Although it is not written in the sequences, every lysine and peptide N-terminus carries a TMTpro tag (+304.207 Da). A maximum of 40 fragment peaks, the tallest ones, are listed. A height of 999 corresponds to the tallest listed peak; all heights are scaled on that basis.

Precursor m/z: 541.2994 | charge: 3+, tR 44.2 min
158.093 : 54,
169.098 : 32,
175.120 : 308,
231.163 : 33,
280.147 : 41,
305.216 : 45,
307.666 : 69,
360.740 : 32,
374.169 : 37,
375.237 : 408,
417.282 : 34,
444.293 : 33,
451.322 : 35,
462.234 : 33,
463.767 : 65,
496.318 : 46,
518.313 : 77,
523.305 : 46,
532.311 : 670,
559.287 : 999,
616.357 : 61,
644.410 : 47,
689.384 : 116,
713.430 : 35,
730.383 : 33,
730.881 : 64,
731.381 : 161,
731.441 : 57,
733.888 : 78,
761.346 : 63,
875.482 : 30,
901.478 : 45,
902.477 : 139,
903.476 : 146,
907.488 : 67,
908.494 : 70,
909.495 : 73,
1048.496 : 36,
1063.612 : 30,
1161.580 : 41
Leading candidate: RLSSLSDPASER, probability 90%
Molecular formula: C61[13C]7H117N19[15N]2O24 | Precursor error: +0.5 ppm | Precursor neutral mass: 1620.876 Da | Order taken from the database: S3-L5, S6-D7, S10-E11
Assignments: y1 at 175.120 | y4 at 462.234 | y5 at 559.287 | y5^2 at 280.147 | y7 at 761.346 | y10 at 1048.496 | y11 at 1161.580 | b1^2 at 231.163 | b7 at 1063.612 | b7^2 at 532.311 | b9^2 at 616.357 | y1-17 at 158.093 | y3-17 at 374.169 | b3-17 at 644.410 | b4-17 at 731.441 | b7-18^2 at 523.305 | internal-PA at 169.098 | whole tag at 305.216

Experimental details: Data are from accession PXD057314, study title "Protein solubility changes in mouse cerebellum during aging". The sample was sourced from Mus musculus. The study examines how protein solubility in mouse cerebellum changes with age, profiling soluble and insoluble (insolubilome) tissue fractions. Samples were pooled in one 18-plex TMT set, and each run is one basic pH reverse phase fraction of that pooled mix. Recorded for this sample: run type: fraction series; material: cerebellum; fraction: 64. Proteolytic enzyme: trypsin. MS instrument: Orbitrap Exploris 480 | fragmentation: HCD.